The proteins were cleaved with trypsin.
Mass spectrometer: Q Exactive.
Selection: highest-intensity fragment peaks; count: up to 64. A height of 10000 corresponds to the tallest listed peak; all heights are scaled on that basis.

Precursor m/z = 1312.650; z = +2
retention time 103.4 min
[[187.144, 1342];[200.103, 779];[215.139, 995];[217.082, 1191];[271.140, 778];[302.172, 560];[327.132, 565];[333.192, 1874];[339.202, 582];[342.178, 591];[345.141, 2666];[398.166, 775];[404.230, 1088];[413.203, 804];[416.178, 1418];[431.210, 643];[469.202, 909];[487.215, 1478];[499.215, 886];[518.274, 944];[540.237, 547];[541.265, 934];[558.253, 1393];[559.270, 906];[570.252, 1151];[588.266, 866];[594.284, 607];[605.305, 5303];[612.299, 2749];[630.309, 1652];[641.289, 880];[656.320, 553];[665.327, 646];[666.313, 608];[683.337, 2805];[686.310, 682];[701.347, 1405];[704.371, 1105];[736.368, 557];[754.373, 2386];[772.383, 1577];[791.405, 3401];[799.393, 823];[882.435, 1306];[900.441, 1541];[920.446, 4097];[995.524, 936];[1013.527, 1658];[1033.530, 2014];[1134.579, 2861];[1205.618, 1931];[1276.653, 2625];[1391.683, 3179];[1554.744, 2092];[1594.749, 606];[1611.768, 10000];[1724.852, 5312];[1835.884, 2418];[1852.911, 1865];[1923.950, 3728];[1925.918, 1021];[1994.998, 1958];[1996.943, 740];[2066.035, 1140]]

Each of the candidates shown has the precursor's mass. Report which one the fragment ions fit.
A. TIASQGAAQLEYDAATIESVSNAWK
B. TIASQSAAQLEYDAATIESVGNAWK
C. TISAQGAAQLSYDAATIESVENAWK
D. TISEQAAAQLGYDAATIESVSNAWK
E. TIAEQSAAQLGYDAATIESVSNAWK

Choose D, TISEQAAAQLGYDAATIESVSNAWK. The matched b and y ions number 14 for A, 4 for B, 5 for C, 28 for D and 24 for E.

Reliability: 99%
Peak labels:
mz,ion
187.14,a2
200.10,int QA
215.14,b2
217.08,int SE
271.14,int QAA
302.17,b3
327.13,int SEQ-H2O
333.19,y2
342.18,int QAAA
345.14,int SEQ
404.23,y3
413.20,b4-H2O
416.18,int SEQA
431.21,b4
518.27,y4
541.27,b5-H2O
559.27,b5
605.31,y5
612.30,b6-H2O
630.31,b6
683.34,b7-H2O
701.35,b7
704.37,y6
754.37,b8-H2O
772.38,b8
791.41,y7
882.44,b9-H2O
900.44,b9
920.45,y8
995.52,b10-H2O
1013.53,b10
1033.53,y9
1134.58,y10
1205.62,y11
1276.65,y12
1391.68,y13
1554.74,y14
1594.75,y15-NH3
1611.77,y15
1724.85,y16
1835.88,y17-NH3
1852.91,y17
1923.95,y18
1995.00,y19
2066.04,y20